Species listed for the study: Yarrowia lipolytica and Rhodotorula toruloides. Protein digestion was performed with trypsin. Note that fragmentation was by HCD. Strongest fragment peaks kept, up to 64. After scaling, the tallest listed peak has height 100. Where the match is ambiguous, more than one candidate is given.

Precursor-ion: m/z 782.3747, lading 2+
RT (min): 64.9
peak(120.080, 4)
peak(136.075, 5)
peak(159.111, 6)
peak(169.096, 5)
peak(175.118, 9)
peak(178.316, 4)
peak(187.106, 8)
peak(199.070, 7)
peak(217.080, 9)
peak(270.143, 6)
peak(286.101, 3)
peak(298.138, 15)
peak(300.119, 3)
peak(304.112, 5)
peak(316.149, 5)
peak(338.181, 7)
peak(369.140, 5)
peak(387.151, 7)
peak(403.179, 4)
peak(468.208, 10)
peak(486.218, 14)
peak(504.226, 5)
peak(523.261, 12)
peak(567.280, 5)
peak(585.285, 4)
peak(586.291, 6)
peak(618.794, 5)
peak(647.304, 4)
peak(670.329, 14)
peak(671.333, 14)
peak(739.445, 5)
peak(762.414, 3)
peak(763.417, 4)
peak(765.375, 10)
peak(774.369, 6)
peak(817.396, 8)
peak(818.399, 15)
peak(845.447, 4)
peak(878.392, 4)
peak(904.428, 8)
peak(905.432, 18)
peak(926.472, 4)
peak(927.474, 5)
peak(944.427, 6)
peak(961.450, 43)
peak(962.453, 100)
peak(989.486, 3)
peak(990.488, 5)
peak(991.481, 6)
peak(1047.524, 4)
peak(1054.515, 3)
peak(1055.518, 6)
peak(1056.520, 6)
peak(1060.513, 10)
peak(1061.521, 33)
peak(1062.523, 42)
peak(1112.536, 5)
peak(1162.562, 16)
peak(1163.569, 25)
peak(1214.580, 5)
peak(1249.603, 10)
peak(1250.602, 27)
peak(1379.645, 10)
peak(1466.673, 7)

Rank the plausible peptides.
VSESTVGSFFGQYR - 99%

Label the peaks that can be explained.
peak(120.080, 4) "imm(F)"
peak(136.075, 5) "imm(Y)"
peak(159.111, 6) "a2"
peak(169.096, 5) "b2-18"
peak(175.118, 9) "y1"
peak(178.316, 4) "unassigned"
peak(187.106, 8) "b2"
peak(199.070, 7) "unassigned"
peak(217.080, 9) "unassigned"
peak(270.143, 6) "unassigned"
peak(286.101, 3) "internal-SES-18"
peak(298.138, 15) "b3-18"
peak(300.119, 3) "unassigned"
peak(304.112, 5) "internal-SES"
peak(316.149, 5) "b3"
peak(338.181, 7) "y2"
peak(369.140, 5) "unassigned"
peak(387.151, 7) "unassigned"
peak(403.179, 4) "b4"
peak(468.208, 10) "unassigned"
peak(486.218, 14) "b5-18"
peak(504.226, 5) "b5"
peak(523.261, 12) "y4"
peak(567.280, 5) "unassigned"
peak(585.285, 4) "b6-18"
peak(586.291, 6) "unassigned"
peak(618.794, 5) "unassigned"
peak(647.304, 4) "unassigned"
peak(670.329, 14) "y5"
peak(671.333, 14) "unassigned"
peak(739.445, 5) "unassigned"
peak(762.414, 3) "unassigned"
peak(763.417, 4) "unassigned"
peak(765.375, 10) "unassigned"
peak(774.369, 6) "unassigned"
peak(817.396, 8) "y6"
peak(818.399, 15) "unassigned"
peak(845.447, 4) "unassigned"
peak(878.392, 4) "unassigned"
peak(904.428, 8) "y7"
peak(905.432, 18) "unassigned"
peak(926.472, 4) "unassigned"
peak(927.474, 5) "unassigned"
peak(944.427, 6) "y8-17"
peak(961.450, 43) "y8"
peak(962.453, 100) "unassigned"
peak(989.486, 3) "unassigned"
peak(990.488, 5) "unassigned"
peak(991.481, 6) "unassigned"
peak(1047.524, 4) "unassigned"
peak(1054.515, 3) "unassigned"
peak(1055.518, 6) "unassigned"
peak(1056.520, 6) "unassigned"
peak(1060.513, 10) "y9"
peak(1061.521, 33) "unassigned"
peak(1062.523, 42) "unassigned"
peak(1112.536, 5) "unassigned"
peak(1162.562, 16) "unassigned"
peak(1163.569, 25) "unassigned"
peak(1214.580, 5) "unassigned"
peak(1249.603, 10) "unassigned"
peak(1250.602, 27) "unassigned"
peak(1379.645, 10) "unassigned"
peak(1466.673, 7) "unassigned"

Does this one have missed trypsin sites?
No site was missed.